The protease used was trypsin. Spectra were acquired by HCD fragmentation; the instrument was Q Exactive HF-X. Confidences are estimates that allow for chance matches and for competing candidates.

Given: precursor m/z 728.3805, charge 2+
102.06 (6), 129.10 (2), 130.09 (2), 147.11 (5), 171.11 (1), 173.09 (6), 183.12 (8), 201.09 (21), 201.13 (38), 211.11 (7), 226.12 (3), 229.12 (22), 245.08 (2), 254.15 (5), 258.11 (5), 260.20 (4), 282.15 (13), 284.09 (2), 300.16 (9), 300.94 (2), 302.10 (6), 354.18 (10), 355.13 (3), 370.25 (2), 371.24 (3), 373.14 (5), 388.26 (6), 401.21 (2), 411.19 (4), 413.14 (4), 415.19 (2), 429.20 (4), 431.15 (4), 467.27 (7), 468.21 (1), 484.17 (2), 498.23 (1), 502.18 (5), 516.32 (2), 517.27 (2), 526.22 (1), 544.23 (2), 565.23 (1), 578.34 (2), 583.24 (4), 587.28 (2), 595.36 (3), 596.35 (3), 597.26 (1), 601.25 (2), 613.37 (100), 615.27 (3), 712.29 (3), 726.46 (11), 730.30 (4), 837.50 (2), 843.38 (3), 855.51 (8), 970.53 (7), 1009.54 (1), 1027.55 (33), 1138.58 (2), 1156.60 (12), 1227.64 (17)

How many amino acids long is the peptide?
Peptide length = 13 residues.

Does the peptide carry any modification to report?
No modifications to list.

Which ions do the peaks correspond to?
y1+ +K = 147.11, y2+ +L = 260.20, y3+ +Q = 388.26, y4+ +Q = 516.32, y5+ +P = 613.37, y6+ +I = 726.46, y7+ +E = 855.51, y8+ +D = 970.53, y9+ +G = 1027.55, y10+ +E = 1156.60, y11+ +A = 1227.64, b2+ +EV = 229.12, b3+ +A = 300.16, b4+ +E = 429.20, b6+ +GD = 601.25, b7+ +E = 730.30, b8+ +I = 843.38, y1-H2O+ = 129.10, y1-NH3+ = 130.09, y3-NH3+ = 371.24, y5-NH3+ = 596.35, y7-H2O+ = 837.50, y9-H2O+ = 1009.54, y10-H2O+ = 1138.58, b2-H2O+ = 211.11, b3-H2O+ = 282.15, b4-H2O+ = 411.19, b5-H2O+ = 468.21, b6-H2O+ = 583.24, b7-H2O+ = 712.29, a1+ = 102.06, a2+ = 201.13, a4+ = 401.21, internal VA = 171.11, internal AE-CO = 173.09, internal AE = 201.09, internal PQ = 226.12, internal DE = 245.08, internal AEG = 258.11, internal EGD-H2O = 284.09, internal EGD = 302.10, internal PQQ = 354.18, internal AEGD = 373.14, internal GDEI = 415.19, internal EGDE = 431.15, internal IPQQ = 467.27

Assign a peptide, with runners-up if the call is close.
EVAEGDEIPQQLK
Estimated probability: 99%

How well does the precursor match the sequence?
Theory gives m/z 728.3699; the error is then +14.5 ppm.

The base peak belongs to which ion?
What appears at m/z 613.37 is y5+, namely the last 5 residues (PQQLK), charge 1+.